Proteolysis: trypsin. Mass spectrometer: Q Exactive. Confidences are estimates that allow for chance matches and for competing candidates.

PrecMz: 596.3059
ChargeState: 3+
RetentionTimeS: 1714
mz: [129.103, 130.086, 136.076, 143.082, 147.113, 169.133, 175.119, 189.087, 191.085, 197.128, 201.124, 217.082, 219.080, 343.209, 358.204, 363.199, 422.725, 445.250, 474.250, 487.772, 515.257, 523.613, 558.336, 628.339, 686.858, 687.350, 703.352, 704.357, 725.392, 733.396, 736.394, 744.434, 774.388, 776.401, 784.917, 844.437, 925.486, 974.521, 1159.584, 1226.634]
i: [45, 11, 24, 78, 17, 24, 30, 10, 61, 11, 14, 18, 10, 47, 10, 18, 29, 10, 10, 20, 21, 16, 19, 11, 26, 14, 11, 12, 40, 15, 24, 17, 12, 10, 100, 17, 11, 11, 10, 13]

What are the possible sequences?
  SMPVGRPHAEPLGDAPR	99%

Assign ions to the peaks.
y15²⁺ (784.917), a2 (191.085), y3 (343.209), y7 (725.392), y1 (175.119), y13²⁺ (686.858), int(PV-CO) (169.133), y14²⁺ (736.394), y5 (515.257), y7²⁺ (363.199), y15³⁺ (523.613), y6 (628.339), int(PV) (197.128), y9 (925.486), b2 (219.080), y15-NH3²⁺ (776.401)